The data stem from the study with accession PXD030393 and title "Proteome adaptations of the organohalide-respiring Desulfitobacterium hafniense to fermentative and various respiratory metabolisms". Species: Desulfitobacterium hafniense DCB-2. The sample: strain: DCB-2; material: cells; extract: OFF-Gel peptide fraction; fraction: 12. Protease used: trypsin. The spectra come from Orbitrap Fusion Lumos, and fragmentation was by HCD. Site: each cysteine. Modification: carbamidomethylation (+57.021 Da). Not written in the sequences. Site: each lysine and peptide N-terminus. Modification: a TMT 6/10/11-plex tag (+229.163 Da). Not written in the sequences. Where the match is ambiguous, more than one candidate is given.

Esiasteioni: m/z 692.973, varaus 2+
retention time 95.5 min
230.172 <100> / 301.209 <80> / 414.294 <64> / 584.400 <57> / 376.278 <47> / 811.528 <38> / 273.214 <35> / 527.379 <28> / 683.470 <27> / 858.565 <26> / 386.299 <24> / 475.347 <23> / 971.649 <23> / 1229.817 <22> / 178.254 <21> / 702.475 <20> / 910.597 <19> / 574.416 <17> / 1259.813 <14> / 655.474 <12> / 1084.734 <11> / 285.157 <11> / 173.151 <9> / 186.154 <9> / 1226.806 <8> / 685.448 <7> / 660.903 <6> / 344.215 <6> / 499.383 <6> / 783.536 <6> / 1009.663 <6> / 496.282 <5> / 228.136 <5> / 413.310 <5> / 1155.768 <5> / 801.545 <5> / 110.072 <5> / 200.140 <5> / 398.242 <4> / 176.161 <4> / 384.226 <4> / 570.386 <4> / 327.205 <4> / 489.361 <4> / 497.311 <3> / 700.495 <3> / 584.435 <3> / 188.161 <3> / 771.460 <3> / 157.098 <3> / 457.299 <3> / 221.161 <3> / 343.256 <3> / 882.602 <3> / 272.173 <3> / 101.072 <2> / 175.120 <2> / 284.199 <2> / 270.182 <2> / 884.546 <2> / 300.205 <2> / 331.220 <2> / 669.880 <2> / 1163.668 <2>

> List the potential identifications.
AILGVQVVK (99%)

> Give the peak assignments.
101.072 = Q immonium; 157.098 = int GV; 200.140 = int VQ-28; 228.136 = int VQ; 230.172 = cleaved tag; 270.182 = int LGV; 273.214 = a1; 284.199 = int ILG; 285.157 = int GVQ; 301.209 = b1; 327.205 = int VQV; 376.278 = y1; 384.226 = int GVQV; 386.299 = a2; 398.242 = int LGVQ; 414.294 = b2; 475.347 = y2; 499.383 = a3; 527.379 = b3; 574.416 = y3; 584.400 = b4; 655.474 = a5; 683.470 = b5; 685.448 = y4-17; 702.475 = y4; 783.536 = a6; 801.545 = y5; 811.528 = b6; 858.565 = y6; 882.602 = a7; 910.597 = b7; 971.649 = y7; 1009.663 = b8; 1084.734 = y8

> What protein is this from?
Fumarate reductase/succinate dehydrogenase flavoprotein domain protein (Dhaf_1624, B8FPE6), residues 233 to 241.